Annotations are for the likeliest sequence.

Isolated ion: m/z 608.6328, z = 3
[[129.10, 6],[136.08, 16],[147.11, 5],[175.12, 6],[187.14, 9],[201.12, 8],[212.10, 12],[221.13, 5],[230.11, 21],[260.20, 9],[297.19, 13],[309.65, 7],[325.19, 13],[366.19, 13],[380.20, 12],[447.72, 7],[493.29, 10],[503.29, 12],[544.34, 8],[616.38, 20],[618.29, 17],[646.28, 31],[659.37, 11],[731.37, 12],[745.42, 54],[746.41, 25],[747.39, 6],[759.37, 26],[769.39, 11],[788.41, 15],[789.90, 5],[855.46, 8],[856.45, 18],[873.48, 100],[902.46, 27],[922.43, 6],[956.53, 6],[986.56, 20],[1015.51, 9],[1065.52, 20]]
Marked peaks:
129.10,y1-H2O
136.08,imm Y
147.11,y1
187.14,y3++
260.20,y2
544.34,y5
618.29,a5
646.28,b5
659.37,y6
731.37,a6
759.37,b6
788.41,y7
902.46,y8
922.43,b7
1065.52,y9
Possible peptides:
1. RGPC[+119.0041]IIYNEDNGIIK: 80%
Neutral mass: 1822.877 Da

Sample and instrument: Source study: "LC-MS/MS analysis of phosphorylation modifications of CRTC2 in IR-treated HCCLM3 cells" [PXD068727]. The sample was sourced from Homo sapiens. Experimental condition: strain: HCCLM3; material: cells; treatment: ionizing irradiation; extract: CRTC2 pull-down, tryptic digest. The peptides come from proteins digested with trypsin. Acquisition: HCD on Orbitrap Eclipse.